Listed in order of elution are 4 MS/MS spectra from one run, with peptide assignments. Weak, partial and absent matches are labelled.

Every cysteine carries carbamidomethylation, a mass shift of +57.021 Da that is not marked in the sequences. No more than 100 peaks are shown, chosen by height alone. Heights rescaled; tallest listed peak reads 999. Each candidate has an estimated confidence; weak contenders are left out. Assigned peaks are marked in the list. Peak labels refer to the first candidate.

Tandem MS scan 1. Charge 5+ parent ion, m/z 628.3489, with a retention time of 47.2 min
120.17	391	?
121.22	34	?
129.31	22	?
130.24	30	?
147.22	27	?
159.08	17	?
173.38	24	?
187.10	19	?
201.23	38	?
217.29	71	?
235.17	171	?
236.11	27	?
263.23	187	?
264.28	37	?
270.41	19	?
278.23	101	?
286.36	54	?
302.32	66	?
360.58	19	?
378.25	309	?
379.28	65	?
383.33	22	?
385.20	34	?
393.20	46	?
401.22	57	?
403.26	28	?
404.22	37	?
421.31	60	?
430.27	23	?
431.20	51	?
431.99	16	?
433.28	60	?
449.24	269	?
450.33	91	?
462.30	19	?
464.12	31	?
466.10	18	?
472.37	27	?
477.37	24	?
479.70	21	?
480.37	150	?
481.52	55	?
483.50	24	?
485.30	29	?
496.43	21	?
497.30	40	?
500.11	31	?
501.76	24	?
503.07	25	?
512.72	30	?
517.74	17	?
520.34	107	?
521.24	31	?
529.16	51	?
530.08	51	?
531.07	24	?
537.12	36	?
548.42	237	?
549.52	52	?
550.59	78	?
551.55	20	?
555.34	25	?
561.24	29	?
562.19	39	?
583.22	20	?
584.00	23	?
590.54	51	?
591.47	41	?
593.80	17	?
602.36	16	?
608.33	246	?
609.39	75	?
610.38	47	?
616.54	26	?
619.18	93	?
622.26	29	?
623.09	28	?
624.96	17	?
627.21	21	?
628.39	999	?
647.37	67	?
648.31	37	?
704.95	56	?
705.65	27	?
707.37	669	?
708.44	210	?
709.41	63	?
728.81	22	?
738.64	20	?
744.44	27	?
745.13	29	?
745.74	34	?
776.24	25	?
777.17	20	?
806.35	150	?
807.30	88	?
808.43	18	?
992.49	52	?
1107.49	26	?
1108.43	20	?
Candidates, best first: unidentified

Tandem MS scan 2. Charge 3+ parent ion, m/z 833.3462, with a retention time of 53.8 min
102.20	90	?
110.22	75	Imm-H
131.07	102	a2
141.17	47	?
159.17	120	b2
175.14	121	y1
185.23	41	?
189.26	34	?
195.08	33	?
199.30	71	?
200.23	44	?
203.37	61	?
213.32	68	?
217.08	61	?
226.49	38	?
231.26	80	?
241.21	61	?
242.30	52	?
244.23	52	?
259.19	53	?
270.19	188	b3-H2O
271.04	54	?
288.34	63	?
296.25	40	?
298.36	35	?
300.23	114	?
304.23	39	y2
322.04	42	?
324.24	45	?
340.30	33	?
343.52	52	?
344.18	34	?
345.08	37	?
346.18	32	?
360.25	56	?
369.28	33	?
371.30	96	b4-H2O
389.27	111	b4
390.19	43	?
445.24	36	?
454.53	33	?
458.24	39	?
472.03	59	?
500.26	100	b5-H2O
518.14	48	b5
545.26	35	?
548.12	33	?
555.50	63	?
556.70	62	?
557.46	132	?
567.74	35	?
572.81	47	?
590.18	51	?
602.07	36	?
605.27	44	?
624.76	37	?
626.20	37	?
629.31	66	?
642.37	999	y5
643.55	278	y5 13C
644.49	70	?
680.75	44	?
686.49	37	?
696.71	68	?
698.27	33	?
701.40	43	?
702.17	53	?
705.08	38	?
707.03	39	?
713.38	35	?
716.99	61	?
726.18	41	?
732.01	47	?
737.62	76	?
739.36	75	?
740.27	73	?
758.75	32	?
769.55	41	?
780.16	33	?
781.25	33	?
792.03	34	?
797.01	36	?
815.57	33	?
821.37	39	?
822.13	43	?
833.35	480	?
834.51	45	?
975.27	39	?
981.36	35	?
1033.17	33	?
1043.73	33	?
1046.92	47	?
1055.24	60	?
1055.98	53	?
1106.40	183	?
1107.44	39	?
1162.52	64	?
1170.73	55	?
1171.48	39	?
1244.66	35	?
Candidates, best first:
1. ASETEENGSDSFMHSMDPQLER with an M+1 precursor (confidence 65%)
2. ASETEEN[+0.9840]GSDSFMHSMDPQLER (confidence 25%)

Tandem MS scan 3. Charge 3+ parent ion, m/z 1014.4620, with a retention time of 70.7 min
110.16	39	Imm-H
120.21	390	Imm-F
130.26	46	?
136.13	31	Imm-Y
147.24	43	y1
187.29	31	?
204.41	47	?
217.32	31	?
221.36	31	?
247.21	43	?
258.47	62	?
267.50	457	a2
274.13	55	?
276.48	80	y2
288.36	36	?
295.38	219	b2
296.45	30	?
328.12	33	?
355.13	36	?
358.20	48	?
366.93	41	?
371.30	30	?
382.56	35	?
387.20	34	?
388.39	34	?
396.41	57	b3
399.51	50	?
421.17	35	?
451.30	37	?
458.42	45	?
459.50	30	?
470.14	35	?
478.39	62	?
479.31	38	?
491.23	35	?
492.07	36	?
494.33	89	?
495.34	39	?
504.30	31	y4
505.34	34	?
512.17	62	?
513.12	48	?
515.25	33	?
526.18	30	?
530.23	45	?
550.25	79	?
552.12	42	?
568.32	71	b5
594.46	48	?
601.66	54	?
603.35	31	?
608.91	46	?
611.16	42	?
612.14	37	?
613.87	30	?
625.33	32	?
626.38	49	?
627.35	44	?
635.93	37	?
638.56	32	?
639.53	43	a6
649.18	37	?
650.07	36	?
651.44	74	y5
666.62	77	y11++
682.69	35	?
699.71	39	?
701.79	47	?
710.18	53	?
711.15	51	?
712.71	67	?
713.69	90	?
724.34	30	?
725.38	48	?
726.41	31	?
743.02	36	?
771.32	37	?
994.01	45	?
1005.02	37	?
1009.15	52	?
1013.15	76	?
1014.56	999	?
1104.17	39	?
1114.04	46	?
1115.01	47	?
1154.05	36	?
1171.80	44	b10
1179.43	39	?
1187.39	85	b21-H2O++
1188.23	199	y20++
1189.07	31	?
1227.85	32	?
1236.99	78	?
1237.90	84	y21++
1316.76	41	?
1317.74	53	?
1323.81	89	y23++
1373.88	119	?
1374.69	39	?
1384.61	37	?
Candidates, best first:
1. FFTGDVFGYHGYTFAN[+0.9840]LGEHEFVEEK (confidence 60%)
2. FFTGDVFGYHGYTFANLGEHEFVEEK with an M+1 precursor (confidence 30%)
The extra dalton could be deamidation or an isotope peak.

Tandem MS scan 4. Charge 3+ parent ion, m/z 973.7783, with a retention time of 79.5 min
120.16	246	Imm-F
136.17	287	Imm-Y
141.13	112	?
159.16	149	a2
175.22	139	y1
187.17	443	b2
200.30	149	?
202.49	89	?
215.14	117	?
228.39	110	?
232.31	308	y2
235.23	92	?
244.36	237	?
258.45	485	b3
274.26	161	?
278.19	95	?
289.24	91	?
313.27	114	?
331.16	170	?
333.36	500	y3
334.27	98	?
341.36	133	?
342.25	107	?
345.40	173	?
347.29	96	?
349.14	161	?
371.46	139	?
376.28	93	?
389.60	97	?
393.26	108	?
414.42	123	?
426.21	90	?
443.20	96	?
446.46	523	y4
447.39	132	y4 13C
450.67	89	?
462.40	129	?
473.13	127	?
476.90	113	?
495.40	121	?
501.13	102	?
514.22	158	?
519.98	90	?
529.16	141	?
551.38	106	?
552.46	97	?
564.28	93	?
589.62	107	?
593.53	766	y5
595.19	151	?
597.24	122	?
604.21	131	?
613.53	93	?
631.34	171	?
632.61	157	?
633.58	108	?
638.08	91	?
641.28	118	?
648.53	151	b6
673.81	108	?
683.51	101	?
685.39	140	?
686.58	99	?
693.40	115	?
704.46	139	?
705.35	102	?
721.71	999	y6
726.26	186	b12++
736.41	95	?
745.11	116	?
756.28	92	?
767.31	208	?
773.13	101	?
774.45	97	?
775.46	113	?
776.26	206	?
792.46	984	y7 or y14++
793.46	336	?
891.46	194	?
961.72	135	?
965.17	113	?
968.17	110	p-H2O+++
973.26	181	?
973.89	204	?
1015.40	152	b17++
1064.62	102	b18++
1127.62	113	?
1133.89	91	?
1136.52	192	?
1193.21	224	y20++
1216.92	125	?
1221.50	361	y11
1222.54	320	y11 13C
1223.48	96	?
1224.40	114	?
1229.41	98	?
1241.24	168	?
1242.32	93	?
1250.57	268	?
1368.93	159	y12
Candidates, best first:
1. GEAYNLFEHN[+0.9840]CNTFSNEVAQFLTGR (confidence 50%)
2. GEAYNLFEHNCN[+0.9840]TFSNEVAQFLTGR (confidence 40%)
The doubt is over which residue is modified.

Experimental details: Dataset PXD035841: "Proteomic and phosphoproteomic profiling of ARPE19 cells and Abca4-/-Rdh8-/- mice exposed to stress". The study covers Homo sapiens and Mus musculus. The study examines proteomic and phosphoproteomic changes caused by stress and modulated by phosphodiesterase inhibitors, using SILAC-labelled ARPE19 cells and retinas of light-sensitive Abca4/Rdh8 double-knockout mice. Mouse retinas were compared after bright-light stress versus unstressed controls, and after inhibitor versus vehicle treatment. The runs here are label-free retina proteome runs from one apparent group. Sample details: genotype: Abca4-/-Rdh8-/- double knockout; material: retina. Digestion protease: trypsin. Instrument: Orbitrap Fusion Lumos (fragmentation by HCD). Fragment m/z values are accurate only to about 0.5.